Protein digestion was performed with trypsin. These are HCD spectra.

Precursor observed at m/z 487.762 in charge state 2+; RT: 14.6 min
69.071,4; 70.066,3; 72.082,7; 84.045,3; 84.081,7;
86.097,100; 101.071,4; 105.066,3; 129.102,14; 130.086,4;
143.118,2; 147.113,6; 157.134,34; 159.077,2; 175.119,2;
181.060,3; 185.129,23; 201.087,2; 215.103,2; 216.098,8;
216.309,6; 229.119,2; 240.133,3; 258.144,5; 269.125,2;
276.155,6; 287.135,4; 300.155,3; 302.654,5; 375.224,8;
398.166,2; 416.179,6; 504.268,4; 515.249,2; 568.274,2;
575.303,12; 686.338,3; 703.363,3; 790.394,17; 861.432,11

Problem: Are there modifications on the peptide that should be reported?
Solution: No.

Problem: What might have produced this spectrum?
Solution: IASQAEVEK
Match confidence: 99%
Also possible: nothing close

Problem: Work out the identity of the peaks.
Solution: 86.097 is imm(L/I), 157.134 is a2, 185.129 is b2, 790.394 is y7, 129.102 is y1-H2O, 575.303 is y5, 861.432 is y8, 375.224 is y3, 216.098 is internal-SQ, 84.081 is imm(K-NH3), 72.082 is imm(V), 276.155 is y2, 147.113 is y1, 416.179 is internal-SQAE, 258.144 is y2-H2O, 287.135 is internal-ASQ, 504.268 is y4, 101.071 is imm(Q), 130.086 is y1-NH3, 300.155 is internal-AEV, 686.338 is y6-NH3, 84.045 is imm(E-H2O), 703.363 is y6, 229.119 is internal-EV, 269.125 is internal-ASQ-H2O, 201.087 is internal-AE, 159.077 is internal-AS

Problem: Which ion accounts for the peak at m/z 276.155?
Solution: m/z 276.155 is due to y2, that is, the last 2 residues (EK), charge 1+.

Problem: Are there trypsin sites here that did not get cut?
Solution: There are none.